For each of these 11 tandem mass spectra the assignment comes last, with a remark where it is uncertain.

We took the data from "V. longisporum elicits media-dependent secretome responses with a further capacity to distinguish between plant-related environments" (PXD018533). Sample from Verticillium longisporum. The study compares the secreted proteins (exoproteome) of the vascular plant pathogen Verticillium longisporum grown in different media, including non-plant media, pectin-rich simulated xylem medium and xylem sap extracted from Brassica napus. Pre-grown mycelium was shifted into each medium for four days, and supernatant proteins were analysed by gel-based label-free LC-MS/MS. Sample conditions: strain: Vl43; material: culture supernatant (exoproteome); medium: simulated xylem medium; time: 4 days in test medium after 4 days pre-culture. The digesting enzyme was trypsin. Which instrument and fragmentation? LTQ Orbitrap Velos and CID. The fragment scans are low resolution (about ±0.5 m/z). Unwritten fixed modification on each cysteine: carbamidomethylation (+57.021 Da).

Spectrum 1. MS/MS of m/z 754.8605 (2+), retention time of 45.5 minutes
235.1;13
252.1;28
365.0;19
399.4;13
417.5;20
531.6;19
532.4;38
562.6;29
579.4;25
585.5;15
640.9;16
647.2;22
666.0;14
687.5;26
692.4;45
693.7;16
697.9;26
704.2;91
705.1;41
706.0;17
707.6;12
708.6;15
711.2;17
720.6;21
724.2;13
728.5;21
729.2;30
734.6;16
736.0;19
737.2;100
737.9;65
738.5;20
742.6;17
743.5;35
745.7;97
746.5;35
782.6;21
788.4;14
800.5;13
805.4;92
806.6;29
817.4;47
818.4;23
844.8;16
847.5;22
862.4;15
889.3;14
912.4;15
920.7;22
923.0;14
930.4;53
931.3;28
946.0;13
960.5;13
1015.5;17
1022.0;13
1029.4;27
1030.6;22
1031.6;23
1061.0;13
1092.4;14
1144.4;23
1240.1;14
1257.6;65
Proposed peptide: no confident match
Precursor neutral mass: 1507.706 Da

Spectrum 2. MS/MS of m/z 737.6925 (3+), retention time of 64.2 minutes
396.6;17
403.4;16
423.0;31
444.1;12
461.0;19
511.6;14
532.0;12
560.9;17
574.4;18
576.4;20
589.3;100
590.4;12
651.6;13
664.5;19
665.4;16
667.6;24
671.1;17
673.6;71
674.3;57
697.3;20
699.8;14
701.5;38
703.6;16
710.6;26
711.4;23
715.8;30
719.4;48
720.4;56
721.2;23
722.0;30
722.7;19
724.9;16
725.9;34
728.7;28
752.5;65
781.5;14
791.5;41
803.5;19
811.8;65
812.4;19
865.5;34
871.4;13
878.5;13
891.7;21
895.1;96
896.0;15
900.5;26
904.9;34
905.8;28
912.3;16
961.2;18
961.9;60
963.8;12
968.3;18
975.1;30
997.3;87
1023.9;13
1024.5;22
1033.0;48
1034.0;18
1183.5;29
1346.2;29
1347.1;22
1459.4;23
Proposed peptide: none found
Precursor neutral mass: 2210.056 Da

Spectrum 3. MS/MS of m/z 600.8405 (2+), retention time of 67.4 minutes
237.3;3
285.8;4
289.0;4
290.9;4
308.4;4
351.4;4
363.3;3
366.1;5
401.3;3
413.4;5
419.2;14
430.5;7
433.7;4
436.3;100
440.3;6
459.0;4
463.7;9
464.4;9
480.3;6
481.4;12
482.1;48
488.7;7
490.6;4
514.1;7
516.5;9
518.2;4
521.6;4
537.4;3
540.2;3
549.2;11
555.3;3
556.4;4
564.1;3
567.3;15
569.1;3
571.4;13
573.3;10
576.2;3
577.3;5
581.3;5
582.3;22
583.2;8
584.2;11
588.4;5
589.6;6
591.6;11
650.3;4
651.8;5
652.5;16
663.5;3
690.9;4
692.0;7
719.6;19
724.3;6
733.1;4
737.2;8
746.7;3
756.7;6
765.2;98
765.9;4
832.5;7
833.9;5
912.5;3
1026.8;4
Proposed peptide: [-17.0265]-QLGSLLGIFNR, probability 0.90
Modified residues: cyclisation to pyroglutamate on the N-terminus; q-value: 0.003; Precursor neutral mass: 1199.666 Da
Annotation: 436.3 [y3] | 765.2 [b8] | 482.1 [b5] | 719.6 [y6] | 652.5 [b7] | 419.2 [y3-NH3] | 549.2 [y4] | 464.4 [b5-H2O] | 832.5 [y7] | 577.3 [b6-H2O] | 912.5 [b9]

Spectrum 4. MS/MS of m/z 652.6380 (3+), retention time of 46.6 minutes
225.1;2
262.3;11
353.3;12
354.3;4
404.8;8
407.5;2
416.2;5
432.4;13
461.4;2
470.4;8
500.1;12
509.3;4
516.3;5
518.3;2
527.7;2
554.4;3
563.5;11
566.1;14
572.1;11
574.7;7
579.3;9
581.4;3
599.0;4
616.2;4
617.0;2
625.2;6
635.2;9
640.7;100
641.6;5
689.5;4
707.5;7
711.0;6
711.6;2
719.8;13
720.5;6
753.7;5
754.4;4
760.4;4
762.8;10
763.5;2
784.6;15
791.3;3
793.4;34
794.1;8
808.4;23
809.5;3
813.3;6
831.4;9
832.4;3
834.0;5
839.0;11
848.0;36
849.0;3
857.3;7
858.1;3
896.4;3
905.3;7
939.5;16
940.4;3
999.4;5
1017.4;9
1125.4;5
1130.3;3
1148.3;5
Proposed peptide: EIQFNQAWMTQM[+15.9949]GIDK, probability 0.99
Modified residues: oxidation on M12; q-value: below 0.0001; Precursor neutral mass: 1954.892 Da
Annotation: 848.0 [b14 2+] | 793.4 [y13 2+] | 808.4 [y7] | 939.5 [y8] | 719.8 [y12 2+] | 432.4 [y4] | 353.3 [b3-H2O] | 839.0 [b14-H2O 2+] | 563.5 [y9 2+] | 262.3 [y2] | 762.8 [b12 2+] | 1017.4 [b8] | 579.3 [y5] | 831.4 [b7] | 470.4 [y8 2+] | 707.5 [y6] | 509.3 [b8 2+] | 354.3 [b3-H2O isotope] | 599.0 [y10 2+] | 760.4 [b6] | 832.4 [b7 isotope] | 940.4 [y8 isotope] | 809.5 [y7 isotope] | 518.3 [b4]

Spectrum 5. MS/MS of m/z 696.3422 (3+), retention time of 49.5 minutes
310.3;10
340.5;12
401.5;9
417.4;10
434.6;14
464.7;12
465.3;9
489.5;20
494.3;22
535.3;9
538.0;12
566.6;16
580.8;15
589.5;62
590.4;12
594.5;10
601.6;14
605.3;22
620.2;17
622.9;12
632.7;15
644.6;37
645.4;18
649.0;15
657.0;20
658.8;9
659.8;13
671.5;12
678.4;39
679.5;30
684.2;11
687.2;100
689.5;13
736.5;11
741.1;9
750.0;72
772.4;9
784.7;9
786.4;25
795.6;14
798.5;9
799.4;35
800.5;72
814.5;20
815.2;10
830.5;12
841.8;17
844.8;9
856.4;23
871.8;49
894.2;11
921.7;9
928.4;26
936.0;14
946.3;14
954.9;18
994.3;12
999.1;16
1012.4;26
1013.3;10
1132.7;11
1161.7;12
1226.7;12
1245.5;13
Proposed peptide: [-17.0265]-QSM[+15.9949]GGEPIGVGFQPTNIDIK, probability 0.90
Modified residues: cyclisation to pyroglutamate on the N-terminus and oxidation on M3; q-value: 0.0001; Precursor neutral mass: 2086.005 Da
Annotation: 800.5 [y7] | 750.0 [y14 2+] | 871.8 [y17 2+] | 644.6 [b13 2+ or y12 2+] | 799.4 [b8] | 1012.4 [b11] | 856.4 [b9] | 814.5 [y15 2+] | 1132.7 [y10] | 1013.3 [b11 isotope]

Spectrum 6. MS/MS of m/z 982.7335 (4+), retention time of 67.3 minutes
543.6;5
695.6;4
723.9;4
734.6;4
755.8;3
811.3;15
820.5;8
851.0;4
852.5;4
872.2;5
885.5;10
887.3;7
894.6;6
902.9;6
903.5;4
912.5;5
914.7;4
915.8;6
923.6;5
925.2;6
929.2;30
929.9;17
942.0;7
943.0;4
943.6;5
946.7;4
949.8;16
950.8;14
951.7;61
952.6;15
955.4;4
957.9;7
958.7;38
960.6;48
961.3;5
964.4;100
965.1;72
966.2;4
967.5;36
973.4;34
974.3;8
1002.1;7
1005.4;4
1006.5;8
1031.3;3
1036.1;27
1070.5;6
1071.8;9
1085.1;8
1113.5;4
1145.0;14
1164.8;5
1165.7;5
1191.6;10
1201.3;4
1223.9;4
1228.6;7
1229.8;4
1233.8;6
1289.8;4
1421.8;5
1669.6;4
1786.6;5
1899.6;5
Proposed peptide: [-17.0265]-QASEICGGKPVWLTEFAPLSEDDSAVASWIQTNIPK, probability 0.60
Precursor neutral mass: 3926.905 Da
Annotation: 929.2 [b17 2+] | 1036.1 [y19 2+] | 811.3 [b15-H2O 2+] | 1145.0 [y21 2+] | 1071.8 [y20 2+] | 820.5 [b15 2+] | 1421.8 [b27 2+]

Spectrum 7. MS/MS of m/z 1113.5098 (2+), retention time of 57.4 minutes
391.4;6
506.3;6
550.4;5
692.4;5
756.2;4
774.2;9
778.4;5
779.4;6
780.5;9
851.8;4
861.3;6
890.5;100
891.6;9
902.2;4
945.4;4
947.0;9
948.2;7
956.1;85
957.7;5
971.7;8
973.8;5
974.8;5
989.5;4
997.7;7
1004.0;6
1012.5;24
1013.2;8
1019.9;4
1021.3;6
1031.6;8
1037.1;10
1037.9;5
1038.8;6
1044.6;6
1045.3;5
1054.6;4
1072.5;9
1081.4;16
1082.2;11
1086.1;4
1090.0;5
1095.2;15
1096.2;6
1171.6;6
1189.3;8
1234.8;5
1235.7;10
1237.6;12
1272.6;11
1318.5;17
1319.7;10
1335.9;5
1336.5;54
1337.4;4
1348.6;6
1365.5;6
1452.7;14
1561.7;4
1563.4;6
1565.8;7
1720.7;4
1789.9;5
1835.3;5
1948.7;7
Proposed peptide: SDLPTM[+15.9949]LSQEAM[+15.9949]PWTDIMK, probability 0.99
Modified residues: oxidation on M6 and oxidation on M12; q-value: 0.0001; Precursor neutral mass: 2225.005 Da
Annotation: 890.5 [y7] | 956.1 [y16 2+] | 1336.5 [b12] | 1012.5 [y17 2+] | 1318.5 [b12-H2O] | 1452.7 [y12] | 1237.6 [y10] | 1037.1 [y8] | 774.2 [b7] | 947.0 [y16-H2O 2+] | 891.6 [y7 isotope] | 971.7 [b9-H2O] | 1565.8 [y13] | 1948.7 [b17] | 1171.6 [b11-H2O] | 1365.5 [y11] | 506.3 [y4] | 1348.6 [y11-NH3] | 861.3 [b8] | 391.4 [y3] | 1337.4 [b12 isotope] | 1720.7 [b15] | 989.5 [b9] | 756.2 [b7-H2O]

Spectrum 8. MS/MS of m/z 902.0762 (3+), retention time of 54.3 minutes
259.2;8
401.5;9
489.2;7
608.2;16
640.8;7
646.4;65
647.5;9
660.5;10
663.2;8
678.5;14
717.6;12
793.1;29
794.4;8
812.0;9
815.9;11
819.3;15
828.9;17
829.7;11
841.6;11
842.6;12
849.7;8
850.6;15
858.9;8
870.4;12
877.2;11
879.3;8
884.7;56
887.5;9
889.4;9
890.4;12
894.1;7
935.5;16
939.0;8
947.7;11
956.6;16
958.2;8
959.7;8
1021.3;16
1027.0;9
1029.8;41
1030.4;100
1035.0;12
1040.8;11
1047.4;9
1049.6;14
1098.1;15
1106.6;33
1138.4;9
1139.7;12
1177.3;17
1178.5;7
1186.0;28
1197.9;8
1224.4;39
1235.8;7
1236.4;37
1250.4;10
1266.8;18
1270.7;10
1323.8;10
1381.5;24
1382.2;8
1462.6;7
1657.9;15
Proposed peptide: [-17.0265]-QM[+15.9949]SFDGGAGASM[+15.9949]IIFEESNAPTLTSK, probability 0.90
Modified residues: cyclisation to pyroglutamate on the N-terminus, oxidation on M2 and oxidation on M12; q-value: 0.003; Precursor neutral mass: 2703.207 Da
Annotation: 1030.4 [b20 2+] | 646.4 [y6] | 884.7 [b17-H2O 2+] | 1236.4 [b24 2+] | 1106.6 [y22 2+] | 793.1 [b8] | 1186.0 [b23 2+] | 1381.5 [b14] | 608.2 [b5] | 956.6 [y18 2+] | 1657.9 [b16] | 717.6 [y7] | 947.7 [y18-H2O 2+] | 1323.8 [y12] | 1250.4 [b13-H2O] | 1270.7 [b25-H2O 2+] | 1047.4 [y10] | 647.5 [y6 isotope] | 1138.4 [b12-NH3] | 259.2 [b2] | 894.1 [b17 2+]

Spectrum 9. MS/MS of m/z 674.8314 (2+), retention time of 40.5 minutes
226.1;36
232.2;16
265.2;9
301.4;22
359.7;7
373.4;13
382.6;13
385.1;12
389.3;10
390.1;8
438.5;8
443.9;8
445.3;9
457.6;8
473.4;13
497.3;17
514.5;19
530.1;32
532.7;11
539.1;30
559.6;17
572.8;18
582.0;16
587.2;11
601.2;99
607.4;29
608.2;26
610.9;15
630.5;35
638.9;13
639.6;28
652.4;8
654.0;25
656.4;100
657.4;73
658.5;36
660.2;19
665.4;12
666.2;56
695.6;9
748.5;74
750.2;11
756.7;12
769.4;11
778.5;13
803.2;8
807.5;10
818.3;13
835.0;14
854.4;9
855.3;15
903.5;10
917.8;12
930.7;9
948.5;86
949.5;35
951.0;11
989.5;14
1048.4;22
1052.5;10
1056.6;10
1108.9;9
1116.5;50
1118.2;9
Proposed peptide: [-17.0265]-QTM[+15.9949]LGAFSGGVGPK, probability 0.99
Modified residues: cyclisation to pyroglutamate on the N-terminus and oxidation on M3; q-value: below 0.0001; Precursor neutral mass: 1347.648 Da
Annotation: 601.2 [b6 or y7] | 748.5 [y8] | 666.2 [precursor-H2O 2+] | 226.1 [y2-H2O] | 530.1 [b5] | 1048.4 [b11] | 301.4 [y3 or y7 2+] | 514.5 [y6] | 497.3 [y6-NH3] | 989.5 [y11] | 818.3 [b8-NH3] | 473.4 [b4] | 445.3 [a4] | 457.6 [y5]

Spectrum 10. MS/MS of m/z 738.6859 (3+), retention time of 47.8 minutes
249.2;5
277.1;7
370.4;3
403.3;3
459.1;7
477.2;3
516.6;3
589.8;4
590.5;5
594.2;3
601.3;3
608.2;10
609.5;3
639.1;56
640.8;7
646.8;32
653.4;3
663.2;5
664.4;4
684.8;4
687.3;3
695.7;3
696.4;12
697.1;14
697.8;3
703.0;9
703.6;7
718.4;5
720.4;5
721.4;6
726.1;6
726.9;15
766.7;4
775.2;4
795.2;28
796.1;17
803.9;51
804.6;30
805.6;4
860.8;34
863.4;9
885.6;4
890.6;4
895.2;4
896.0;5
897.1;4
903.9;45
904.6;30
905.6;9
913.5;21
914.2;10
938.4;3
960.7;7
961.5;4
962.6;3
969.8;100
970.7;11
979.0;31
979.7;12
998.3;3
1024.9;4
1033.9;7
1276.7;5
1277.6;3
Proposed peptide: YLMSLQSDPYMFHQANLR, probability 0.99
Modified residues: none; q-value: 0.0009; Precursor neutral mass: 2213.036 Da
Annotation: 969.8 [y16 2+] | 639.1 [y10 2+] | 803.9 [y13 2+] | 903.9 [y15 2+] | 860.8 [y14 2+] | 646.8 [y16 3+] | 696.4 [y11 2+] | 608.2 [b5] | 277.1 [b2] | 721.4 [y6-NH3] | 720.4 [y6-H2O] | 718.4 [b6-H2O] | 249.2 [a2] | 1276.7 [y10] | 885.6 [y7] | 1277.6 [y10 isotope] | 938.4 [b8] | 477.2 [b4-H2O] | 601.3 [y5]

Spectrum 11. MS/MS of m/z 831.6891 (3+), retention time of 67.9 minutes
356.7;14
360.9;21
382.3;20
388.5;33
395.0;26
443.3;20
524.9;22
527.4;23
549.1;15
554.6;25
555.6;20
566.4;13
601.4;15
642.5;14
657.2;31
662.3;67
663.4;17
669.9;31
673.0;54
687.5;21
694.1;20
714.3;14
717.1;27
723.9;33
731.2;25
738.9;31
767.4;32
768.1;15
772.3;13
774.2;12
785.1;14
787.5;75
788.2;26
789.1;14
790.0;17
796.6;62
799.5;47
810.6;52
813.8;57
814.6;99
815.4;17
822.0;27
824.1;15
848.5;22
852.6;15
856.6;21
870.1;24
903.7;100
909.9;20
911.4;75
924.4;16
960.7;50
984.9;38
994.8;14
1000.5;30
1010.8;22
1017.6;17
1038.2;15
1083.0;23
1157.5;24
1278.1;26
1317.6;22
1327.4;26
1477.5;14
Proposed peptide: [-17.0265]-QGVQEFDDSWGLMNPDWSGWR, probability 0.90
Modified residues: cyclisation to pyroglutamate on the N-terminus; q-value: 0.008; Precursor neutral mass: 2492.045 Da
Annotation: 911.4 [y15 2+] | 796.6 [y13 2+] | 984.9 [y16 2+] | 738.9 [b13 2+] | 1157.5 [b10-H2O] | 1017.6 [y8]